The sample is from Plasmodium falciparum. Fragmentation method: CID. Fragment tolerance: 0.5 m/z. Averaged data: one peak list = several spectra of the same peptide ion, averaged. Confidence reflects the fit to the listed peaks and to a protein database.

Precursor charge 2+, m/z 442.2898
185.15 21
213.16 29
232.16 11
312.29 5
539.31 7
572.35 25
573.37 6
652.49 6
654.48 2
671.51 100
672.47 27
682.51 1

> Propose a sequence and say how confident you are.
{"IVVNLLGR": "near certain"}

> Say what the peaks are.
{"y2": 232.16, "y5": 572.35, "y6": 671.51, "b2": 213.16, "b3": 312.29, "b5": 539.31, "b6": 652.49, "y6-17": 654.48, "a2": 185.15, "y5 iso1": 573.37, "y6 iso1": 672.47}

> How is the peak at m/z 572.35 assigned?
That peak, m/z 572.35, is y5: the last 5 residues (NLLGR), charge 1+.

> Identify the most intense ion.
m/z 671.51: y6, the last 6 residues (VNLLGR), charge 1+.